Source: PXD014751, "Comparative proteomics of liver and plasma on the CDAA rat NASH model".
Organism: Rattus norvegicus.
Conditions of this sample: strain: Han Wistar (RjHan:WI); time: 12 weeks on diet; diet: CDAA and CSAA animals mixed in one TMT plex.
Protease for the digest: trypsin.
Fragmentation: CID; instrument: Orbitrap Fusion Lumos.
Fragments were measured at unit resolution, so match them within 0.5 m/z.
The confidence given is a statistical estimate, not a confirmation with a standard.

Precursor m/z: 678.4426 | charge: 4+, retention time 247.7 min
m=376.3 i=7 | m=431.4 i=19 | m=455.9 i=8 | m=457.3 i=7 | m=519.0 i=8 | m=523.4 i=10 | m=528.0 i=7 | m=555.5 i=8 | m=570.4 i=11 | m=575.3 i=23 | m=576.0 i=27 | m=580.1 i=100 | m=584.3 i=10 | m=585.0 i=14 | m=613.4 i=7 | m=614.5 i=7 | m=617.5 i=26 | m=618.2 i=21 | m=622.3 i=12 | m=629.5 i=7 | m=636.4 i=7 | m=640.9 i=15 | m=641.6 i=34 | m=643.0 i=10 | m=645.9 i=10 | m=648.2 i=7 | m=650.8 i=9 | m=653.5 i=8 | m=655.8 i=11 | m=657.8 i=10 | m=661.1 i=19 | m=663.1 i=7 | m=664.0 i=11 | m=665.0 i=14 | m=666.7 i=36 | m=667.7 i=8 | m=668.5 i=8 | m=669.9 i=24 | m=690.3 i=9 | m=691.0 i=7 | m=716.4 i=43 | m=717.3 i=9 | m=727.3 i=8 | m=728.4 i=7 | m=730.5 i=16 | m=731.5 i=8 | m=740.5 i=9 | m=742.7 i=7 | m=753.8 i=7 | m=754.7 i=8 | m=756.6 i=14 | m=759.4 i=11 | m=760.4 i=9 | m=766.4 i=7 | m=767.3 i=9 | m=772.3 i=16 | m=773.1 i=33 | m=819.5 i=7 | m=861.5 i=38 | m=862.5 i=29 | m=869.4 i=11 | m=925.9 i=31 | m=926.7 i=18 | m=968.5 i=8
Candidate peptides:
- [+229.1629]-GLGLGIVAGSLLVK[+229.1629]LPQIFK[+229.1629]	confident
Mods: a TMT 6/10/11-plex tag on the N-terminus, a TMT 6/10/11-plex tag on K14 and a TMT 6/10/11-plex tag on K20; Calculated monoisotopic mass: 2709.7493 Da; Intensity explained: 28%; Bonds covered: 12 of 19; Protein match: Mannose-P-dolichol utilization defect 1 protein (Mpdu1, A6HFS6); Position in protein: 45-64; Taxon: Rattus norvegicus; Observed mass: 2709.741 Da; Order not shown by the fragments: G1-G3, G5-I6, V7-S10, P16-Q17
Labelled peaks:
* 376.3 = y1+
* 431.4 = y5++
* 457.3 = b3+
* 519.0 = b10-H2O++
* 523.4 = y2+
* 528.0 = b10++
* 570.4 = b4+
* 584.3 = b11++
* 636.4 = y3+
* 640.9 = b12++
* 666.7 = y7++
* 716.4 = y8++
* 740.5 = b6+
* 861.5 = y5+
* 869.4 = b14++
* 925.9 = b15++